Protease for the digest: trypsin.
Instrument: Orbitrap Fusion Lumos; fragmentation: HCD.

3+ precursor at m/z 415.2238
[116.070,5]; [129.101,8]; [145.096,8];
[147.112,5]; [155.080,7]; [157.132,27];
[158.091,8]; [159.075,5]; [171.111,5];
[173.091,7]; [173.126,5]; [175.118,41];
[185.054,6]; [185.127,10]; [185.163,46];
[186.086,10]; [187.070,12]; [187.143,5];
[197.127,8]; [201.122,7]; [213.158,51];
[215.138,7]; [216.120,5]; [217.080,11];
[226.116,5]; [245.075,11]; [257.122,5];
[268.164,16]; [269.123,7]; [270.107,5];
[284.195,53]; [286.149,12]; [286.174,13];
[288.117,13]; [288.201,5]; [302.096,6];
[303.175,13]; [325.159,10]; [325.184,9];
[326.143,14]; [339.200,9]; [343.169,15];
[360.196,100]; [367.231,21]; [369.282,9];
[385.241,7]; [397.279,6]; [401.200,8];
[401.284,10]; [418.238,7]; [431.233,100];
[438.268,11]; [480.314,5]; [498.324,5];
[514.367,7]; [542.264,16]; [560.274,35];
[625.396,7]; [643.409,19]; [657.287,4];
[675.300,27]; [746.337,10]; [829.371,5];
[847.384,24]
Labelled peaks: internal TA-CO 145.096, internal TA-H2O 155.080, internal AI-CO 157.132, y1-NH3 158.091, internal AD-CO 159.075, internal VA 171.111, internal TA 173.091, y1 175.118, internal AI 185.127, a2 185.163, internal GQ 186.086, internal AD 187.070, internal IT-CO 187.143, internal IT-H2O 197.127, b2 213.158, internal IT 215.138, y4^2+ 216.120, internal DE-CO 217.080, internal DE 245.075, internal AGQ 257.122, internal AIT-H2O 268.164, internal TAD-H2O 270.107, b3 284.195, y2-NH3 286.149, internal AIT 286.174, internal TAD 288.117, y2 303.175, y3-NH3 343.169, y3 360.196, a4 369.282, internal VAIT 385.241, b4 397.279, internal ITAD 401.200, y4 431.233, b5-H2O 480.314, b5 498.324, y5-H2O 542.264, y5 560.274, y6-H2O 657.287, y6 675.300, y7 746.337, y8-H2O 829.371, y8 847.384
Candidates:
1. IVAITADEAGQR	0.99
Mass error: -5.8 ppm
Explained intensity: 81%
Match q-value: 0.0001
Measured neutral mass: 1242.650 Da
Residues whose order the peaks leave open: I1-V2